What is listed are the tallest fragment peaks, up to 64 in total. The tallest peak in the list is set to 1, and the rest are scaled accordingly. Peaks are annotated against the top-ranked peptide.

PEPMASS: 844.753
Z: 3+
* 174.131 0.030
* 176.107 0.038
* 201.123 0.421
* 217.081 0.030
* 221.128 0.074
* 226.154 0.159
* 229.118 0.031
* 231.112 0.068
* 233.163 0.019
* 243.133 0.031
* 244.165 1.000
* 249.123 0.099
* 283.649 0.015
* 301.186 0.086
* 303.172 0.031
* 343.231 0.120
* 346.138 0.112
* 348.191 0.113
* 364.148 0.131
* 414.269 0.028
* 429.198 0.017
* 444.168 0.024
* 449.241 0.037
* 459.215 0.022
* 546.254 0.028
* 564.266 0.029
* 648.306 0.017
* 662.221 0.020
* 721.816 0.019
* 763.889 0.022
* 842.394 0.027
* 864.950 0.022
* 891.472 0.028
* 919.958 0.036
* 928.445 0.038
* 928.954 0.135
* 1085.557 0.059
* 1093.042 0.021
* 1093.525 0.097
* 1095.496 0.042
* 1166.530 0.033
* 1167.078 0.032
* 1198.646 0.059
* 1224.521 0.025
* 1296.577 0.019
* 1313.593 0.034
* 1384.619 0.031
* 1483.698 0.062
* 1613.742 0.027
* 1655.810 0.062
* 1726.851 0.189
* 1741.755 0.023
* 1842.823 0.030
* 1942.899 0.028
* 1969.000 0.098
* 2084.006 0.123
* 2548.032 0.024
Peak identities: 244.165 = y_2 +PK, 343.231 = y_3 +V, 414.269 = y_4 +A, 891.472 = y_8, 1085.557 = y_9 +H[Carbamidomethyl], 1198.646 = y_10 +L, 763.889 = y_13^2+ +NDV, 1655.810 = y_14 +E, 1726.851 = y_15 +A, 928.445 = y_16^2+ +E, 1969.000 = y_17 +L, 2084.006 = y_18 +D, 1093.042 = y_19^2+ +T, 201.123 = b_2 +SL, 348.191 = b_3 +F, 449.241 = b_4 +T, 564.266 = b_5 +D, 1095.496 = b_19^2+, 226.154 = y_2-18, 546.254 = b_5-18, 217.081 = internal-TD, 221.128 = internal-FT-28, 229.118 = internal-DL, 231.112 = internal-FT-18, 243.133 = internal-LE, 249.123 = internal-FT, 346.138 = internal-FTD-18, 364.148 = internal-FTD, 429.198 = internal-DLEA, 444.168 = internal-EAEN
Peptide: SLFTDLEAENDVLH[Carbamidomethyl]C[Carbamidomethyl]VAFAVPK
Reliability: 90%
PTMs: carbamidomethylation on H14 and carbamidomethylation on C15 | Elemental formula: C113H174N28O36S | Cleavages seen: 14 of 21

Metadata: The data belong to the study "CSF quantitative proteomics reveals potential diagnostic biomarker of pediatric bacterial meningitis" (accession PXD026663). The origin of the sample is Homo sapiens. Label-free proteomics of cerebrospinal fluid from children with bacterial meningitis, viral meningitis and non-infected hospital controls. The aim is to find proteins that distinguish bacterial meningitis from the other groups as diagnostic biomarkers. Sample details: material: cerebrospinal fluid. Digestion protease: trypsin. Mass spectrometer used: Q Exactive. The software merged each recognised isotope cluster into one peak at charge 1.